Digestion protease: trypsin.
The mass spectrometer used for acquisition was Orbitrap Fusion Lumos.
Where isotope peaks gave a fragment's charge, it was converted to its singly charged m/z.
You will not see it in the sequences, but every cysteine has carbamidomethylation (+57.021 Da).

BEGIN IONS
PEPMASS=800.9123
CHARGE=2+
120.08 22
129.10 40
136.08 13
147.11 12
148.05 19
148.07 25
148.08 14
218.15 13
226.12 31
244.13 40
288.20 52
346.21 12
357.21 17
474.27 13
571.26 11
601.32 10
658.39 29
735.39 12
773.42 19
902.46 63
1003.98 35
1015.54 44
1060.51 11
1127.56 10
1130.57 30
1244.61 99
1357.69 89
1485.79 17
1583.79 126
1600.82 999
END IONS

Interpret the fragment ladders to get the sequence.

Precursor m/z = 800.9123, charge = 2+, neutral mass = 1599.810 Da.

y series (read from the C-terminus; start 19.018, water plus a proton):
y1 147.11: +128.09 = K
y2 218.15: +71.04 = A
y3 346.21: +128.06 = Q
y4 474.27: +128.06 = Q
y6 658.39: +184.12 = a gap that may be A + L/I (this step gives no order)
y7 773.42: +115.03 = D
y8 902.46: +129.04 = E
y9 1015.54: +113.08 = L/I
y10 1130.57: +115.03 = D
y11 1244.61: +114.04 = N
y12 1357.69: +113.08 = L/I
y13 1485.79: +128.10 = K
What is left from the last y ion to MH+: 115.03 = perhaps D

Stepping through the b ions from the N-terminus, beginning from a proton (1.007):
b2 244.13: +243.12 = a gap that may be D + K, or R + S (this step gives no order)
b3 357.21: +113.08 = L/I
b ion 1127.56: +770.35 = a stretch that the mass alone does not identify

Combined: (115.03 Da)KLNDLED(184.12 Da)QQAK. These steps give only the mass of each gap. I and L are not distinguished.

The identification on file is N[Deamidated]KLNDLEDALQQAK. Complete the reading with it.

The gap of 115.03 is N[Deamidated], calculated 115.027.
The gap of 184.12 is AL, calculated 184.121.
Whole peptide: calculated 1599.810 Da, measured 1599.810.

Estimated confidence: 0.98
Peak assignments:
147.11  y1
218.15  y2
346.21  y3
474.27  y4
658.39  y6
773.42  y7
902.46  y8
1015.54  y9
1130.57  y10
1244.61  y11
1357.69  y12
1485.79  y13
244.13  b2
357.21  b3
1127.56  b10
129.10  y1-H2O
226.12  b2-H2O
1600.82  precursor